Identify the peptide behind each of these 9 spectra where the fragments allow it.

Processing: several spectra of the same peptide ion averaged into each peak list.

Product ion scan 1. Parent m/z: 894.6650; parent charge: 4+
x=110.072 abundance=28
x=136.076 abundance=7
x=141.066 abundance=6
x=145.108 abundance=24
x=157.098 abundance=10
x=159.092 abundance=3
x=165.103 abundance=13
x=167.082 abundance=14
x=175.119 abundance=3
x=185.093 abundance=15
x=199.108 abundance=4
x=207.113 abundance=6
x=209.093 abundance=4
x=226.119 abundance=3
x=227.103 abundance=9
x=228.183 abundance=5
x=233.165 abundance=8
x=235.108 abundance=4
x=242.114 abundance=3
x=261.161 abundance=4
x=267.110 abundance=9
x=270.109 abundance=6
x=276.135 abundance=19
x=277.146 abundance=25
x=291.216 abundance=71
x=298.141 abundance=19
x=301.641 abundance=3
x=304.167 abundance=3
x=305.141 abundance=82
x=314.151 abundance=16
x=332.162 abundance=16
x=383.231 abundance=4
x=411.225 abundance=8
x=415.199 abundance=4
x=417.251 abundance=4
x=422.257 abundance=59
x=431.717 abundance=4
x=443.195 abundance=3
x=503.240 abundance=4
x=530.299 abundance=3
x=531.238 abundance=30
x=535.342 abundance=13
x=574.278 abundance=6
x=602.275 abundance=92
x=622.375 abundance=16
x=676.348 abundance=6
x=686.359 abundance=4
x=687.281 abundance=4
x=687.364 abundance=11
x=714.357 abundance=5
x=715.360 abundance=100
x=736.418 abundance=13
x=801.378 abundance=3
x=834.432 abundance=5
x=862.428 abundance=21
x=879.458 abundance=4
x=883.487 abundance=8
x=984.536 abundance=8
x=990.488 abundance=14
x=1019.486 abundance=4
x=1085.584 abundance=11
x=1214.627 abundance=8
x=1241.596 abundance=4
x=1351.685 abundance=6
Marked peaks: 715.360 = b5, 602.275 = b4, 305.141 = b1, 291.216 = y1, 422.257 = y2, 531.238 = b3, 110.072 = H immonium, 277.146 = a1, 145.108 = intact tag, 862.428 = b6, 298.141 = internal PEA, 276.135 = internal FQ, 314.151 = internal SIM-H2O, 622.375 = y4, 332.162 = internal SIM, 990.488 = b7, 736.418 = y5, 535.342 = y3, 687.364 = a5, 1085.584 = y8, 267.110 = internal HE, 227.103 = internal PE, 883.487 = y6, 233.165 = internal LF-CO, 411.225 = internal PEAL, 1214.627 = y9, 984.536 = y7, 1351.685 = y10, 574.278 = a4, 676.348 = y10^2+, 834.432 = a6, 261.161 = internal LF, 209.093 = internal PE-H2O, 199.108 = internal PE-CO, 503.240 = a3, 686.359 = internal PEALFQ, 226.119 = internal QP
Hits:
#1 [iTRAQ4plex]-C[Carbamidomethyl]PEALFQPC[Pyro-carbamidomethyl]FLGMESC[Carbamidomethyl]GIHETTFNSIMK[iTRAQ4plex]	0.99
Modified residues: an iTRAQ 4-plex tag on the N-terminus, carbamidomethylation on C1, cyclised carbamidomethylation on C9, carbamidomethylation on C16 and an iTRAQ 4-plex tag on K28; Calculated monoisotopic mass: 3574.6307 Da; Bonds covered: 16 of 27

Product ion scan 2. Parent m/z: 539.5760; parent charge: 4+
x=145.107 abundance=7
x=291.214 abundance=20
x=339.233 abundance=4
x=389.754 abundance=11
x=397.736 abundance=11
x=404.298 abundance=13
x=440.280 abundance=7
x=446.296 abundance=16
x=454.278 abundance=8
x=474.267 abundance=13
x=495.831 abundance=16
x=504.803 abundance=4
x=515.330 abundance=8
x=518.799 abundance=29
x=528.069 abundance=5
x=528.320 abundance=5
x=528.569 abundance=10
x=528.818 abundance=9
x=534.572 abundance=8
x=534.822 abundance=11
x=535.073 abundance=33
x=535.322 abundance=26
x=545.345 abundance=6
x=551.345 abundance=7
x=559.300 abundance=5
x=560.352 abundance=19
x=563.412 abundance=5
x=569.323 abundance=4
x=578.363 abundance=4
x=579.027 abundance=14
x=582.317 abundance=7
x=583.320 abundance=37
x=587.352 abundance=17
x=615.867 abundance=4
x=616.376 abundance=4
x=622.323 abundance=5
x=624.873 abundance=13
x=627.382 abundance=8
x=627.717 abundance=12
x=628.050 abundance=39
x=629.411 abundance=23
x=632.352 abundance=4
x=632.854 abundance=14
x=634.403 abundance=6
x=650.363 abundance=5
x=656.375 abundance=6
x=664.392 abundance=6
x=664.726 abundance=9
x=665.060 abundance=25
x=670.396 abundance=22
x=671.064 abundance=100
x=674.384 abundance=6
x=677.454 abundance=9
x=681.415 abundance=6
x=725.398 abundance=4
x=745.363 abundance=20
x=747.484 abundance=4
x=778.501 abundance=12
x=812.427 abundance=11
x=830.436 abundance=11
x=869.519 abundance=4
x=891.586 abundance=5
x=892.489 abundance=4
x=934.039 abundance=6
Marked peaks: 628.050 = y12^3+, 583.320 = b7^2+, 535.073 = parent-H2O^4+, 518.799 = b6^2+, 535.322 = parent-NH3^4+, 291.214 = y1, 560.352 = y7^2+, 446.296 = y5^2+, 495.831 = y6^2+, 632.854 = b8^2+, 579.027 = y11^3+, 624.873 = y8^2+, 778.501 = y4, 389.754 = y4^2+, 397.736 = b4^2+, 677.454 = y3, 515.330 = internal K[iTRAQ4plex]LE, 454.278 = b5^2+, 551.345 = y7-H2O^2+, 145.107 = intact tag, 681.415 = y9^2+, 634.403 = internal FTK[iTRAQ4plex]L, 545.345 = y10^3+, 891.586 = y5, 563.412 = y2, 616.376 = internal TK[iTRAQ4plex]LE, 615.867 = y8-H2O^2+, 339.233 = y3^2+
Hits:
#1 [iTRAQ4plex]-EFTK[iTRAQ4plex]LEEVLTNK[iTRAQ4plex]K[iTRAQ4plex]	0.99
Modified residues: an iTRAQ 4-plex tag on the N-terminus, an iTRAQ 4-plex tag on K4, an iTRAQ 4-plex tag on K12 and an iTRAQ 4-plex tag on K13; Elemental formula: C87[13C]12H167N21[15N]4O27; Calculated monoisotopic mass: 2154.2747 Da; Bonds covered: 12 of 12

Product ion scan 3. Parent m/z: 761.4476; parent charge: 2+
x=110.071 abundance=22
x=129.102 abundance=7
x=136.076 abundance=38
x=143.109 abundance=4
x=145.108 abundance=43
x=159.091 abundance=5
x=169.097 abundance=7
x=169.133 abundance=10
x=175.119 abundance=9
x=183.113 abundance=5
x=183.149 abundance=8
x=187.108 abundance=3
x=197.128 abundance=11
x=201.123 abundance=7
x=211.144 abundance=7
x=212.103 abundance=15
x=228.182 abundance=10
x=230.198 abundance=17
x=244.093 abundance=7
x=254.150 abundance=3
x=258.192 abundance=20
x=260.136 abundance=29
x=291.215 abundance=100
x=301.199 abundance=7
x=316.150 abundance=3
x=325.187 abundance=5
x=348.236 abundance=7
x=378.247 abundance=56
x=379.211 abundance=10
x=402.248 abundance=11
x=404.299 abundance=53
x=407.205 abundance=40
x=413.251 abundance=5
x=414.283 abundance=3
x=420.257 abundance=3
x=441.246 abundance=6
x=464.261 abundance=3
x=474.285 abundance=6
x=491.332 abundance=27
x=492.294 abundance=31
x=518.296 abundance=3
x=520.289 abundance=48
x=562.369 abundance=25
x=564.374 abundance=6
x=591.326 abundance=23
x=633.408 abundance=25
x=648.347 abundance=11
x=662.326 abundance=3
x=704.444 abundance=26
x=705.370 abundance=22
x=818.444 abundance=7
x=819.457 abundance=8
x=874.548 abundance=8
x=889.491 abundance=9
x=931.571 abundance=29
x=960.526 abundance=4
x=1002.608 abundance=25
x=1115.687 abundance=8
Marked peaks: 291.215 = y1, 378.247 = y2, 520.289 = b3, 145.108 = intact tag, 407.205 = b2, 492.294 = a3, 931.571 = y9, 260.136 = b1, 491.332 = y3, 704.444 = y6, 1002.608 = y10, 562.369 = y4, 633.408 = y5, 591.326 = b4, 705.370 = b6, 648.347 = b5, 379.211 = a2, 889.491 = b8, 874.548 = y8, 1115.687 = y11, 201.123 = internal IS, 183.113 = internal IS-H2O, 960.526 = b9
Hits:
#1 [iTRAQ4plex]-DFLAGGIAAAISK[iTRAQ4plex]	0.99
Modified residues: an iTRAQ 4-plex tag on the N-terminus and an iTRAQ 4-plex tag on K13; Elemental formula: C64[13C]6H116N16[15N]2O19; Calculated monoisotopic mass: 1520.8806 Da; Bonds covered: 12 of 12

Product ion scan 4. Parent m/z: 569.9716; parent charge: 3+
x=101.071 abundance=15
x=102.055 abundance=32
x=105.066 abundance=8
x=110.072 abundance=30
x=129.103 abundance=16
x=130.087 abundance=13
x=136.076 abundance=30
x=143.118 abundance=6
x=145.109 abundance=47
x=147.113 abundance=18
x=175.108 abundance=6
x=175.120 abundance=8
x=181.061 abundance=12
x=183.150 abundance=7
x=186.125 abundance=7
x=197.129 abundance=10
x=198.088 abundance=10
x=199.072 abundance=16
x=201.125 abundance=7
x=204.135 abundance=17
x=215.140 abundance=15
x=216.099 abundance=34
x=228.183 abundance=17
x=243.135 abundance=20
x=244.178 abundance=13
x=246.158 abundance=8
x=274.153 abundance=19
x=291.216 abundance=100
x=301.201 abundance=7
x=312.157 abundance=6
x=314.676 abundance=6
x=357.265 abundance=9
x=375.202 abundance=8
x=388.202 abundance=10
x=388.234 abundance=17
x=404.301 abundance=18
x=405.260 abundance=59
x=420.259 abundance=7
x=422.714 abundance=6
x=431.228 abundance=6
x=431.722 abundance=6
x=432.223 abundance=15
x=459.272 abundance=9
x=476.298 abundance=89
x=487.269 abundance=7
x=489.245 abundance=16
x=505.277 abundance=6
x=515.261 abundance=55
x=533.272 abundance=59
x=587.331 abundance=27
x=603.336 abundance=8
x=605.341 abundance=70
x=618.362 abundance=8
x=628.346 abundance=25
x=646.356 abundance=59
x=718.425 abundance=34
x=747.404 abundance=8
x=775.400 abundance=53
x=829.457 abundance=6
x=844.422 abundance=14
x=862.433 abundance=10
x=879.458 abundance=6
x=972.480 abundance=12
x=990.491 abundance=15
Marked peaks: 291.216 = y1, 476.298 = y3, 605.341 = y4, 646.356 = b5, 405.260 = y2, 533.272 = b4, 515.261 = b4-H2O, 775.400 = b6, 145.109 = intact tag, 718.425 = y5, 216.099 = internal SQ, 102.055 = E immonium, 587.331 = y4-H2O, 628.346 = b5-H2O, 243.135 = internal LE, 274.153 = b1, 388.234 = y2-NH3, 101.071 = Q immonium, 215.140 = internal TL, 990.491 = b8, 432.223 = b3, 844.422 = b7-H2O, 972.480 = b8-H2O, 862.433 = b7, 197.129 = internal TL-H2O, 198.088 = internal SQ-H2O, 459.272 = y3-NH3, 618.362 = a5, 747.404 = a6, 246.158 = a1, 375.202 = b2, 505.277 = a4, 829.457 = y6-NH3
Hits:
#1 [iTRAQ4plex]-ETGTLESQLEANK[iTRAQ4plex]	0.99
Modified residues: an iTRAQ 4-plex tag on the N-terminus and an iTRAQ 4-plex tag on K13; Elemental formula: C66[13C]6H122N18[15N]2O27; Calculated monoisotopic mass: 1706.8930 Da; Bonds covered: 12 of 12

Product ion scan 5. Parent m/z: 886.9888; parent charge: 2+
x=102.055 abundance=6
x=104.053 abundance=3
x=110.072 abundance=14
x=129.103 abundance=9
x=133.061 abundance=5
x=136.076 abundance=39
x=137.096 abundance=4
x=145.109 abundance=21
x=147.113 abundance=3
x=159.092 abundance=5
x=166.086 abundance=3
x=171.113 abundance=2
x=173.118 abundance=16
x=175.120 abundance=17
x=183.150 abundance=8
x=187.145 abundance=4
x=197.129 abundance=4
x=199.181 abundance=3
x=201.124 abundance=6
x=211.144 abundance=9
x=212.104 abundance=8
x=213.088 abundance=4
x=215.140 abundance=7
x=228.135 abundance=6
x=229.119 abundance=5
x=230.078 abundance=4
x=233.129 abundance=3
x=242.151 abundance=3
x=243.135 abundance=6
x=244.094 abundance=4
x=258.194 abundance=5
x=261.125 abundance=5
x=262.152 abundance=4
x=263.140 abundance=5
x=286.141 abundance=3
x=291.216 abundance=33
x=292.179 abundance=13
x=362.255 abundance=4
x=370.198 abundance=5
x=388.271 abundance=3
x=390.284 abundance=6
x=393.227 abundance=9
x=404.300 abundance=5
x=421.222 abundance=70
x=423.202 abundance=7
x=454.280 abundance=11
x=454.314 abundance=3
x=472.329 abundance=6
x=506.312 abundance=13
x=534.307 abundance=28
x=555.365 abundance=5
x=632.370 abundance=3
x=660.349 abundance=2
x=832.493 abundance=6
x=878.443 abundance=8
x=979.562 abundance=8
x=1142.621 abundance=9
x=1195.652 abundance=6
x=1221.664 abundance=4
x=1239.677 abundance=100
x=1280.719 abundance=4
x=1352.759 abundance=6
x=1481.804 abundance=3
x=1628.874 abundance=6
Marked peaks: 1239.677 = y11, 421.222 = b2, 136.076 = Y immonium, 534.307 = b3, 145.109 = intact tag, 175.120 = y1, 292.179 = b1, 506.312 = a3, 211.144 = internal IP, 393.227 = a2, 1142.621 = y10, 979.562 = y9, 183.150 = internal IP-CO, 215.140 = internal IT, 832.493 = y8, 1352.759 = y12, 102.055 = E immonium, 201.124 = internal TV, 243.135 = internal EI, 261.125 = internal PY, 197.129 = internal IT-H2O, 1221.664 = y11-H2O, 187.145 = internal IT-CO, 1481.804 = y13, 233.129 = internal PY-CO, 632.370 = y6, 171.113 = internal GI
Hits:
#1 [iTRAQ4plex]-FEIPYFTVSGITVR	0.99
Modified residues: an iTRAQ 4-plex tag on the N-terminus; Elemental formula: C82[13C]3H129N18[15N]O22; Calculated monoisotopic mass: 1771.9631 Da; Bonds covered: 8 of 13

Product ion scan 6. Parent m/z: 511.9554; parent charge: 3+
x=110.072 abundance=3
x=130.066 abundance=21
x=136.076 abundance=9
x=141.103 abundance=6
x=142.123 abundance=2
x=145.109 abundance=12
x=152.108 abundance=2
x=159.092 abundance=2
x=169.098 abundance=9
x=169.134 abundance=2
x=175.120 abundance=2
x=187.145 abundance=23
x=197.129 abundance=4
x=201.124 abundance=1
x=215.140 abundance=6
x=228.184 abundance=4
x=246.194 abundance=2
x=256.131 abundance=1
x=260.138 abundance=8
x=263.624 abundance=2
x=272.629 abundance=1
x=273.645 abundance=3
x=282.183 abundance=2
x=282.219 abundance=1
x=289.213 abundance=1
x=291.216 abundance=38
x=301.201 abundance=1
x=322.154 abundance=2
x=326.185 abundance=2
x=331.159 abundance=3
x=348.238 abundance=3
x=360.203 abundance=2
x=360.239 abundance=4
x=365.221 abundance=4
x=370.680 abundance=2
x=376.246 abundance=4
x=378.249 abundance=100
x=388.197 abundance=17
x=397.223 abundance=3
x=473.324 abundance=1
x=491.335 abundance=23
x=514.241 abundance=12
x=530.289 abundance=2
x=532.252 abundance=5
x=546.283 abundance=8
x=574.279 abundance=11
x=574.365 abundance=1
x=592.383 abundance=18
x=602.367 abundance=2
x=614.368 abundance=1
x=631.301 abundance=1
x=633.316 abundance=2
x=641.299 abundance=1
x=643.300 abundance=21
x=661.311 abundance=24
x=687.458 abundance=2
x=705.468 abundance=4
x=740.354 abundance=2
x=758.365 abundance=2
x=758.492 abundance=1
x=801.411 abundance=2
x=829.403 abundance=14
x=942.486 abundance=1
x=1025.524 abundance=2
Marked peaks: 378.249 = y2, 291.216 = y1, 661.311 = b4, 187.145 = internal LT-CO, 491.335 = y3, 643.300 = b4-H2O, 592.383 = y4, 388.197 = b2, 829.403 = b6, 145.109 = intact tag, 574.279 = b3, 169.098 = internal PA, 260.138 = b1, 546.283 = a3, 215.140 = internal LT, 141.103 = internal PA-CO, 360.239 = y2-H2O, 705.468 = y5, 197.129 = internal LT-H2O, 633.316 = a4, 360.203 = a2, 282.183 = internal PAL, 687.458 = y5-H2O, 758.365 = b5, 159.092 = W immonium, 740.354 = b5-H2O, 801.411 = a6, 1025.524 = b8-H2O, 574.365 = y4-H2O, 256.131 = internal SPA, 201.124 = internal IS, 473.324 = y3-H2O, 942.486 = b7, 758.492 = y6-H2O
Hits:
#1 [iTRAQ4plex]-DQWSPALTISK[iTRAQ4plex]	0.99
Modified residues: an iTRAQ 4-plex tag on the N-terminus and an iTRAQ 4-plex tag on K11; Elemental formula: C64[13C]6H112N16[15N]2O20; Calculated monoisotopic mass: 1532.8442 Da; Bonds covered: 10 of 10

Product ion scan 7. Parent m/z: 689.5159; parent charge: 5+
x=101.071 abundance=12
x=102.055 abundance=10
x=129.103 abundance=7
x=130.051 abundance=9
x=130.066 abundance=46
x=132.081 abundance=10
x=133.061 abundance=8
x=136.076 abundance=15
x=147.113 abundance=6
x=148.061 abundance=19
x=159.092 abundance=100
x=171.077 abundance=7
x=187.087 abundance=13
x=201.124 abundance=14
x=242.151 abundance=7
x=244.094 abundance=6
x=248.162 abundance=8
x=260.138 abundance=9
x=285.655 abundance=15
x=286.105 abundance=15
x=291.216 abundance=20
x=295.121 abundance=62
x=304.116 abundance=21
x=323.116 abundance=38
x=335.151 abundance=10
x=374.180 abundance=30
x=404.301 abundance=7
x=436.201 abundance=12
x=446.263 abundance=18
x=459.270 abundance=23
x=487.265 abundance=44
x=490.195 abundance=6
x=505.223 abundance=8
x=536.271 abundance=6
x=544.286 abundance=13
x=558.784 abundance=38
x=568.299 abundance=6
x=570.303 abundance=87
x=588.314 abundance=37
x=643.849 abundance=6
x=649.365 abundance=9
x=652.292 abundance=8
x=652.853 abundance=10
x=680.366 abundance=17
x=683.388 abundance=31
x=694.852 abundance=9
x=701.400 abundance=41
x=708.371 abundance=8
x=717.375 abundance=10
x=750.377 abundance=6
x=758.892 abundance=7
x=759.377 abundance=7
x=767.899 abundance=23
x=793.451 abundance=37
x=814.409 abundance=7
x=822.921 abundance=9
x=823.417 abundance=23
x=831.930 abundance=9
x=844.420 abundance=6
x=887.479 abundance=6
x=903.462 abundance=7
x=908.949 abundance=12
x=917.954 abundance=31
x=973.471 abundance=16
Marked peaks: 159.092 = W immonium, 570.303 = b4-H2O, 487.265 = b3, 701.400 = b5, 588.314 = b4, 917.954 = y14-H3PO4^2+, 683.388 = b5-H2O, 374.180 = b2, 767.899 = y11-H3PO4^2+, 459.270 = a3, 148.061 = y1, 101.071 = Q immonium, 102.055 = E immonium, 652.853 = y9-H3PO4^2+, 717.375 = y10-H3PO4^2+, 260.138 = b1, 130.051 = y1-H2O, 831.930 = y12-H3PO4^2+, 903.462 = y7-H3PO4, 242.151 = internal LQ, 244.094 = internal DQ, 887.479 = b6
Hits:
#1 [iTRAQ4plex]-DNLTLWTS[Phospho]DLQGDQTEEK[iTRAQ4plex]S[Phospho]K[iTRAQ4plex]DEGLE	0.60
#2 [iTRAQ4plex]-DNLTLWT[Phospho]SDLQGDQTEEK[iTRAQ4plex]S[Phospho]K[iTRAQ4plex]DEGLE	0.35
From protein: 14-3-3 protein I (14-3-3I, C0H4V6)

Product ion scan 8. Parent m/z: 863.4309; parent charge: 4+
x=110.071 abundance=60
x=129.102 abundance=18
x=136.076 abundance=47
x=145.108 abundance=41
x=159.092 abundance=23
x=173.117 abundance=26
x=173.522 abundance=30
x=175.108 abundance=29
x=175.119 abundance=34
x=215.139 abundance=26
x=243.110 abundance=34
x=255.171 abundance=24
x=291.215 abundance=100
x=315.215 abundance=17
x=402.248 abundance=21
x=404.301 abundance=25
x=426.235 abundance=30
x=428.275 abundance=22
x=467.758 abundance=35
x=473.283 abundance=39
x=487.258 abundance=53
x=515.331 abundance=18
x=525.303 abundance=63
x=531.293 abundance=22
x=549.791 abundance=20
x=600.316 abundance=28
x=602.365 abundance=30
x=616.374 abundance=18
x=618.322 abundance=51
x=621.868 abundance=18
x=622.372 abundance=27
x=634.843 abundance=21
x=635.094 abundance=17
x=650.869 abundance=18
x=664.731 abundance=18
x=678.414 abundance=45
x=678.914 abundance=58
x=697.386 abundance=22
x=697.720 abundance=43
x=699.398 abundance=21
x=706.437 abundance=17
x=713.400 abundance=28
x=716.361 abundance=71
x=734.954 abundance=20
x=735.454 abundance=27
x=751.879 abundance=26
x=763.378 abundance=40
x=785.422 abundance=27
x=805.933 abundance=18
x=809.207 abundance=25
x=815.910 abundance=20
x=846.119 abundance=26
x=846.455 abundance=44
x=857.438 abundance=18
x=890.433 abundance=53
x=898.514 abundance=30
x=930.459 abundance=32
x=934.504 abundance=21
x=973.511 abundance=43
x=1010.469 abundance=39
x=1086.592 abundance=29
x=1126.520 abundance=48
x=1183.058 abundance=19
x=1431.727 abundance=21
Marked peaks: 716.361 = y11^2+, 618.322 = b5, 1126.520 = y18^2+, 973.511 = b8, 145.108 = intact tag, 1010.469 = y16^2+, 473.283 = y4, 175.119 = y1, 930.459 = y15^2+, 1086.592 = b9, 600.316 = b5-H2O, 713.400 = b6-H2O, 751.879 = y12^2+, 531.293 = b4, 815.910 = y13^2+, 1183.058 = y19^2+, 315.215 = b2
Hits:
#1 [iTRAQ4plex]-AVTDSINQLITMC[Carbamidomethyl]TQQAPGQK[iTRAQ4plex]EC[Carbamidomethyl]DNALR	0.90
Modified residues: an iTRAQ 4-plex tag on the N-terminus, carbamidomethylation on C13, an iTRAQ 4-plex tag on K21 and carbamidomethylation on C23; Elemental formula: C136[13C]6H240N42[15N]2O49S3; Calculated monoisotopic mass: 3449.6945 Da; Bonds covered: 13 of 27

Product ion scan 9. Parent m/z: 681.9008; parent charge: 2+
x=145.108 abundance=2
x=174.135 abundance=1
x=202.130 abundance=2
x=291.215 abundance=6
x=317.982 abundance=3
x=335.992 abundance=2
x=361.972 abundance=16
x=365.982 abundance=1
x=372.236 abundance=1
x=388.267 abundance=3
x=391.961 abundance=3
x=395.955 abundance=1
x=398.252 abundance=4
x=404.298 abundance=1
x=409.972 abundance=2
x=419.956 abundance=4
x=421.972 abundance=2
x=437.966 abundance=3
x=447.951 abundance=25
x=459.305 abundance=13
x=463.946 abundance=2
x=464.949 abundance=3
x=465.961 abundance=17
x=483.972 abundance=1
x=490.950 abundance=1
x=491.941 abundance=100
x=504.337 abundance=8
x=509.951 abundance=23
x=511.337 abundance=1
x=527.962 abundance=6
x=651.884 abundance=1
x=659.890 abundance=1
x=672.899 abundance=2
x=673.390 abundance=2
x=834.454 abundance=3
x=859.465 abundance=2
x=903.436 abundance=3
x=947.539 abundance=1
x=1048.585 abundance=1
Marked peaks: 504.337 = y3, 398.252 = b3-H2O, 834.454 = y6, 388.267 = a3, 673.390 = parent-NH3^2+, 859.465 = b7, 202.130 = b1, 145.108 = intact tag, 672.899 = parent-H2O^2+, 1048.585 = y8, 947.539 = y7, 511.337 = b4-H2O, 174.135 = a1
Hits:
#1 [iTRAQ4plex]-GITITNDK[iTRAQ4plex]GR	0.90
Modified residues: an iTRAQ 4-plex tag on the N-terminus and an iTRAQ 4-plex tag on K8; Elemental formula: C52[13C]6H103N17[15N]2O18; Calculated monoisotopic mass: 1361.7870 Da; Bonds covered: 5 of 9

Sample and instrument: The origin of the sample is Plasmodium falciparum. The data were collected using HCD fragmentation.